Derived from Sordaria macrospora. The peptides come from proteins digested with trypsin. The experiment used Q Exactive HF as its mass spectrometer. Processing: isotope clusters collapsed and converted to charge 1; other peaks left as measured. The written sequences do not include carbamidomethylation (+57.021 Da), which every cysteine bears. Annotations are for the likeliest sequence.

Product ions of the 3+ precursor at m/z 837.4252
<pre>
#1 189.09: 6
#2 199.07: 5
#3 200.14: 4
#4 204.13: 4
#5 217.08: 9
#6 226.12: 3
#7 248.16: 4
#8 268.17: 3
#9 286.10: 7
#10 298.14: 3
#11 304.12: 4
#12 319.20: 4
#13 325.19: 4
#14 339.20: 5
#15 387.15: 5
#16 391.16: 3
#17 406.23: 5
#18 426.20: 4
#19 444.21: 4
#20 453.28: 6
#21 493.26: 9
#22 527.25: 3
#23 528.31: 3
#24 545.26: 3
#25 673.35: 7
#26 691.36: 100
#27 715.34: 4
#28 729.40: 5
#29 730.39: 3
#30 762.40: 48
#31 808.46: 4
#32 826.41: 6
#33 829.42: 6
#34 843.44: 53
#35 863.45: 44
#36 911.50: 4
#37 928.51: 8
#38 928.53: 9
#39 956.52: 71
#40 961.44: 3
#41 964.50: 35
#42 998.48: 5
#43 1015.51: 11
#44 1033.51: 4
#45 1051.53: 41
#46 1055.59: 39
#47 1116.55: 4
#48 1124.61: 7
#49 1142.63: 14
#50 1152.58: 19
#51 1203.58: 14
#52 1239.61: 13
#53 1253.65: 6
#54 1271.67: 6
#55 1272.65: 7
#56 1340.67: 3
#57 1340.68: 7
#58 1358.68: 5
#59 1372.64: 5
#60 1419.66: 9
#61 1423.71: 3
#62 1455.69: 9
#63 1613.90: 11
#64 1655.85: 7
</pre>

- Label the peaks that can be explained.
  y2 (248.16) | y3 (319.20) | y4 (406.23) | y5 (493.26) | y7 (691.36) | y8 (762.40) | y9 (863.45) | y10 (964.50) | y11 (1051.53) | y12 (1152.58) | y13 (1239.61) | y15 (1455.69) | b4 (453.28) | b6 (729.40) | b7 (843.44) | b8 (956.52) | b9 (1055.59) | b10 (1142.63) | b11 (1271.67) | y7-H2O (673.35) | b7-NH3 (826.41) | b10-H2O (1124.61) | b11-H2O (1253.65) | b12-H2O (1340.68) | a8 (928.53) | int ST (189.09) | int SE-H2O (199.07) | int SE (217.08) | int PQ (226.12) | int SES-H2O (286.10) | int SES (304.12) | int PQV (325.19) | int FEN (391.16) | int PTSSA (444.21) | int PTSSAT (545.26) | int PQVFEN (715.34)

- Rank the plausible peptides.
  KPQVFENIVSESTSTTAPTSSATK
Assignment confidence: 99%
Not ruled out: nothing close

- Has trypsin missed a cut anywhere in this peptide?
  No missed cleavages.

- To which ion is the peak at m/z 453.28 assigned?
  The identity of the m/z 453.28 peak is b4: the first 4 residues (KPQV), charge 1+.

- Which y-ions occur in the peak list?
  y2, y3, y4, y5, y7, y8, y9, y10, y11, y12, y13 and y15.